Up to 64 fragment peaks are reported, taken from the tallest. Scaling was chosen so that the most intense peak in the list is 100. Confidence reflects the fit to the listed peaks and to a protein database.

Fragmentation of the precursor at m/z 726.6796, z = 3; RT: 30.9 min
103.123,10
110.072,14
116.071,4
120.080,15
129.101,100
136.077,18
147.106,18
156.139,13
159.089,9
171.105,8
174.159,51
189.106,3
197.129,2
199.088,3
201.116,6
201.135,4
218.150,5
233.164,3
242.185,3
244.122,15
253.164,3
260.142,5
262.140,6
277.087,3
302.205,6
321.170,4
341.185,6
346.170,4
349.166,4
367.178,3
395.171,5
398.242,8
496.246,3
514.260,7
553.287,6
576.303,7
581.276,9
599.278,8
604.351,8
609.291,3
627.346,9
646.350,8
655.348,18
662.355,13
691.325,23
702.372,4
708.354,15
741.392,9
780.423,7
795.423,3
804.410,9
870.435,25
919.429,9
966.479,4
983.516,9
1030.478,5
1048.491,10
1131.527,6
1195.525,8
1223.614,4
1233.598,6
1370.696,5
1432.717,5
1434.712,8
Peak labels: 262.140 [y2 +DK], 576.303 [y5 +TNV], 691.325 [y6 +D], 346.170 [y6^2], 804.410 [y7 +L], 919.429 [y8 +D], 1048.491 [y9 +E], 1195.525 [y10 +M(+15.99)], 514.260 [b5], 627.346 [b6 +I], 741.392 [b7 +N], 870.435 [b8 +E], 983.516 [b9 +I], 129.101 [y1-H2O], 1030.478 [y9-H2O], 496.246 [b5-H2O], 966.479 [b9-NH3]
Assignment: KNEAAINEIM(+15.99)EDLDTNVDK
Match confidence: near certain, 99%
Chemical formula: C89H148N24O37S; Error: +0.5 ppm; Share of listed intensity explained: 39%; Backbone bonds with an ion: 11 of 18; Precursor neutral mass: 2177.017 Da; Order not fixed by the main ion series: K1-A5, T15-V17, D18-K19

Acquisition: The sample was digested using trypsin.